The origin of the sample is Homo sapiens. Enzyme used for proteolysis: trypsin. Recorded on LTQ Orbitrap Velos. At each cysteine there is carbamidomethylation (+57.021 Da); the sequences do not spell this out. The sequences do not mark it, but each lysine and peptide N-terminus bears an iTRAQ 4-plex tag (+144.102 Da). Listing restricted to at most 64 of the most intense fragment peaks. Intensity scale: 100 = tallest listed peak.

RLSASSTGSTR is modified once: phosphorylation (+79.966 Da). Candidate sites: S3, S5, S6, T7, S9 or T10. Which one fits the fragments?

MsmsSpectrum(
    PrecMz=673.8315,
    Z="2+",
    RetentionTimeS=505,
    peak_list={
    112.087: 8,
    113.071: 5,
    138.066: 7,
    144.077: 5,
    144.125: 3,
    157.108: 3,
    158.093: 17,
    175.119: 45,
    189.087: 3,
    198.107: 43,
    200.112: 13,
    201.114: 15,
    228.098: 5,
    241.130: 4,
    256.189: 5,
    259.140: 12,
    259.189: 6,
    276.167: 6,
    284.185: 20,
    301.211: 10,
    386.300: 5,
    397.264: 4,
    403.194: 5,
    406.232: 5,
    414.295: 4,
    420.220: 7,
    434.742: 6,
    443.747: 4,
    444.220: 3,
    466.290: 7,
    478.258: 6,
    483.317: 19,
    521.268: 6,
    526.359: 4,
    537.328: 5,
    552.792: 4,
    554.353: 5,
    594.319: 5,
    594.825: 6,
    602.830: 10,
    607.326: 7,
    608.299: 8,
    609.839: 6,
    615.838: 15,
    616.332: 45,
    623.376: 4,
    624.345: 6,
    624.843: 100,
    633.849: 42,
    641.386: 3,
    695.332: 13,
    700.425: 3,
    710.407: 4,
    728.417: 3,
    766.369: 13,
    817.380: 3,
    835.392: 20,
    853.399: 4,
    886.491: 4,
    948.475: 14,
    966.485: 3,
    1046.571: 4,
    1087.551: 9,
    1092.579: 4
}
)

The ion evidence from y7 at 695.332 and y8 at 766.369 matches a modified S3 and not a modification on S5. S3 accounts for y6 at 608.299, y7 at 695.332 and y8 at 766.369, which S6 cannot do. S3 accounts for y6 at 608.299, y7 at 695.332 and y8 at 766.369, which T7 cannot do. S3 is the modified position, so the peptide reads RLS(+79.97)ASSTGSTR.

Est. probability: 0.99
Ion assignments: Imm-R-NH3 (112.087), y1-H2O (157.108), y1-NH3 (158.093), y1 (175.119), int(ST) (189.087), y2-NH3 (259.140), y2 (276.167), b1 (301.211), a2 (386.300), y4-NH3 (403.194), b2 (414.295), y4 (420.220), b8-H3PO4 2+ (443.747), b3-H3PO4 (483.317), y5 (521.268), b4-H3PO4 (554.353), y6 (608.299), parent-H3PO4 2+ (624.843), b5-H3PO4 (641.386), y7 (695.332), b6-H3PO4 (728.417), y8 (766.369), y9-H3PO4 (835.392), b8-H3PO4 (886.491), y10-H3PO4 (948.475)